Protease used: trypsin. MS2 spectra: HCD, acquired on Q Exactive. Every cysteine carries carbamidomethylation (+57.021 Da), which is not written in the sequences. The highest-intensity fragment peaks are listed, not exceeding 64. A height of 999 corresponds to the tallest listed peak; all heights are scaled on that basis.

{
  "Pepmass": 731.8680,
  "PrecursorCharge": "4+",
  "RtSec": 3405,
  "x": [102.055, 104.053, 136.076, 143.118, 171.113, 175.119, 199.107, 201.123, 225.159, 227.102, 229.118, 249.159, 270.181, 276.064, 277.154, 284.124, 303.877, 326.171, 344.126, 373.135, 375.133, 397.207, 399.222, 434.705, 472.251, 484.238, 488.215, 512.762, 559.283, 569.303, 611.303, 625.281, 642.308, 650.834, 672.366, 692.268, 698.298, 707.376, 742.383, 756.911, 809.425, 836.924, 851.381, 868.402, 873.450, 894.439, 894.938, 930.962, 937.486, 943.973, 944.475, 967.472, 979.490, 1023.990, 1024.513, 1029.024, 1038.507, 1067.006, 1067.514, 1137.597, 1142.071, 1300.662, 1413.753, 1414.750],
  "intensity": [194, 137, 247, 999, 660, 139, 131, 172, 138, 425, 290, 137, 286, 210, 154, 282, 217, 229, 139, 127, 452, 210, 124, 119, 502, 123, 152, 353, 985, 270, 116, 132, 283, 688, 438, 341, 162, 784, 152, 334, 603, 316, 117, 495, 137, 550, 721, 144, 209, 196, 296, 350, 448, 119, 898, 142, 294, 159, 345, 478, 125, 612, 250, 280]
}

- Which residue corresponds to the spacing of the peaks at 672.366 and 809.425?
  Between the peaks lies a gap of 137.059, matching histidine (H), for which the residue mass is 137.059.

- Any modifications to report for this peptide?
  None to report.

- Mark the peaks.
  102.055: E immonium
136.076: Y immonium
143.118: a2+
171.113: b2+
175.119: y1+
199.107: PE-CO internal
201.123: LS internal
227.102: PE internal
229.118: VE internal
249.159: IY-CO internal
270.181: b3+
276.064: DC internal
277.154: IY internal
326.171: PEV internal
373.135: EEN internal
375.133: VDC internal
397.207: PEVA internal
399.222: b4+
472.251: y4+
488.215: DCVI internal
512.762: y9++
559.283: y5+
569.303: y10++
611.303: PEVAVD internal
625.281: b6-NH3+
642.308: b6+
650.834: y11++
672.366: y6+
707.376: y12++
756.911: y13++
809.425: y7+
836.924: y14++
851.381: b8-NH3+
868.402: b8+
894.439: y15++
894.938: y15++ M+1
937.486: y8+
943.973: y16++
944.475: y16++ M+1
967.472: b9+
979.490: y17++
1024.513: y9+
1029.024: y18++
1038.507: b10+
1142.071: y20++
1300.662: y11+
1413.753: y12+
1414.750: y12+ M+1

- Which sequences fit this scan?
  GLVEENPEVAVDCVIYLSQHISPAER, 99%

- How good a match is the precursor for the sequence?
  The calculated m/z equals 731.8669; accordingly, the error equals +1.5 ppm.

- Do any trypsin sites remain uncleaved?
  None present.

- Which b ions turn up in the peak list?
  b2, b3, b4, b6, b8, b9 and b10.